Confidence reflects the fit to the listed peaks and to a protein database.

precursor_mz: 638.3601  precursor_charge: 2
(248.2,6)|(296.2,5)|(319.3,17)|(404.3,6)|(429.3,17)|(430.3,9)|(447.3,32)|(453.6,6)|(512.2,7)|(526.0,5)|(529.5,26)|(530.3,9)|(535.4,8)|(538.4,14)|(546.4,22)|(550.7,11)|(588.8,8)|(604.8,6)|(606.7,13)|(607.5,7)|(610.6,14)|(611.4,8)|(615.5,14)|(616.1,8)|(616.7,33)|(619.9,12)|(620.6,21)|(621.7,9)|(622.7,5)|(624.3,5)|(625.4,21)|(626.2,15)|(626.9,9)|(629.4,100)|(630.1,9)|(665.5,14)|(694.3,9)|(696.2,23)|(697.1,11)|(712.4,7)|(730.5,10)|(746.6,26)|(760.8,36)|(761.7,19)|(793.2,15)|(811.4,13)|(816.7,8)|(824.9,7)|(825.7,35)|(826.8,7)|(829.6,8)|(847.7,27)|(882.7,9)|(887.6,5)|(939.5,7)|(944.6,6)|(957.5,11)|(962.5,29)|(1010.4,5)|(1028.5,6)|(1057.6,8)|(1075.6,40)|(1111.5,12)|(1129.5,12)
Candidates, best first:
1) VTLDTLSVQATK (99%)
Molecular formula: C55H98N14O20
Error: -2.0 ppm
Bonds covered: 9 of 11
Residues the ladder does not order: L6-S7, T11-K12
Annotation:
248.2: y2+
296.2: b3-H2O+
319.3: y3+
429.3: b4+
447.3: y4+
529.5: y5-NH3+ or y10-H2O++
530.3: b5+
538.4: y10++
546.4: y5+
588.8: y11++
615.5: a6+ or y6-H2O+
625.4: b6-H2O+
629.4: precursor-H2O++
712.4: b7-H2O+
730.5: b7+
746.6: y7+
847.7: y8+
939.5: b9-H2O+
944.6: y9-H2O+
957.5: b9+
962.5: y9+
1028.5: b10+
1075.6: y10+

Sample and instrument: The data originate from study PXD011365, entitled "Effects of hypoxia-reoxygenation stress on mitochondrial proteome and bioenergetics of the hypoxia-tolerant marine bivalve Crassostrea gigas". Organism of origin: Magallana gigas. Experimental condition: material: gill mitochondria. Protein digestion was performed with trypsin. Fragmentation: CID. MS2 resolution: low (0.5 m/z tolerance).